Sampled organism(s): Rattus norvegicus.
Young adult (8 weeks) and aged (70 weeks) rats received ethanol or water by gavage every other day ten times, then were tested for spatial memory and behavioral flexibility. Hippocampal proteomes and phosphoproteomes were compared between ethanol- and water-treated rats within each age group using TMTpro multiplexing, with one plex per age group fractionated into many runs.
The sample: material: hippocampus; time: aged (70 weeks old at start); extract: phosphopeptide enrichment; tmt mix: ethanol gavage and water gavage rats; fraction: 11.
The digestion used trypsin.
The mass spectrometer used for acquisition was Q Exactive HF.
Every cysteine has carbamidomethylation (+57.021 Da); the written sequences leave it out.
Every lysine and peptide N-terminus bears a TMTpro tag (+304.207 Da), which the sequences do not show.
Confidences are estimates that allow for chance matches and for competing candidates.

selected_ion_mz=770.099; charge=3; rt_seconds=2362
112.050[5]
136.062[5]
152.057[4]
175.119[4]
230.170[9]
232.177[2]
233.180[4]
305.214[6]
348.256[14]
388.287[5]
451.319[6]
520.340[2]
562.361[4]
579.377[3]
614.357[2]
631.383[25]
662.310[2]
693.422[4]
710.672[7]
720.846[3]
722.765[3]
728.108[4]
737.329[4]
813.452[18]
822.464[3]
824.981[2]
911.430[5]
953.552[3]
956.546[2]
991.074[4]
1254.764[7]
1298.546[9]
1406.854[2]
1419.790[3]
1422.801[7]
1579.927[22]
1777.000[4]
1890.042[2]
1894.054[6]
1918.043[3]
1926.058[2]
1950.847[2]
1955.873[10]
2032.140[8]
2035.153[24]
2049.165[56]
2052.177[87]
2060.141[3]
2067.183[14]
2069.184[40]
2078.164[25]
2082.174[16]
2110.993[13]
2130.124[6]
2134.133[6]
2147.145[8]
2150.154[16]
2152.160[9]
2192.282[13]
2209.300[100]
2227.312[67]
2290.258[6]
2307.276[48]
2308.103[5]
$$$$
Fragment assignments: {"y_1": 451.319, "y_2": 579.377, "y_3": 693.422, "y_4": 822.464, "y_5": 1254.764, "y_8": 1579.927, "b_2": 562.361, "y_9-H3PO4++": 824.981, "b_3-H3PO4": 631.383, "b_6-H3PO4": 956.546, "tag ion": 305.214}
Candidates: {"TRS(ph)PVEKENQK": 0.90}
Mods: phosphorylation on S3
Calculated mass: 2307.2769 Da
Explained intensity: 10%
Backbone bonds with an ion: 7 of 10
Source protein: Peptidyl-prolyl cis-trans isomerase G (Ppig, O55035)
Protein positions: 712-722
Observed mass: 2307.275 Da
Order not shown by the fragments: T1-R2, P4-E6